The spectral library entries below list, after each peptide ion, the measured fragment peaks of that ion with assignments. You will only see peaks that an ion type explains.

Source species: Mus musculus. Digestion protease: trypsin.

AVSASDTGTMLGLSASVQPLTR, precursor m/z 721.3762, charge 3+
-----
104.053 ... 0.12 (imm M)
131.081 ... 0.11 (int SA-CO)
143.118 ... 0.80 (a(2))
159.077 ... 0.14 (int SA)
171.113 ... 0.49 (b(2))
175.119 ... 0.30 (y(1))
240.134 ... 0.26 (b(3)-H2O)
258.144 ... 0.16 (b(3))
276.166 ... 0.08 (y(2))
311.170 ... 0.13 (b(4)-H2O)
339.202 ... 0.45 (int QPL)
469.279 ... 0.11 (y(4)-NH3)
486.303 ... 0.98 (y(4))
596.354 ... 0.09 (y(5)-H2O)
597.333 ... 0.11 (y(5)-NH3)
614.363 ... 0.58 (y(5))
713.432 ... 0.48 (y(6))
772.351 ... 0.12 (b(9)-H2O)
790.360 ... 0.11 (b(9))
800.462 ... 1.00 (y(7))
871.499 ... 0.63 (y(8))
903.386 ... 0.21 (b(10)-H2O)
921.396 ... 0.19 (b(10))
940.519 ... 0.08 (y(9)-H2O)
958.531 ... 0.92 (y(9))
1016.469 ... 0.10 (b(11)-H2O)
1034.487 ... 0.11 (b(11))
1071.618 ... 0.12 (y(10))
1091.495 ... 0.14 (b(12))
1128.637 ... 0.49 (y(11))
1241.717 ... 0.15 (y(12))
-----
How sure: 99%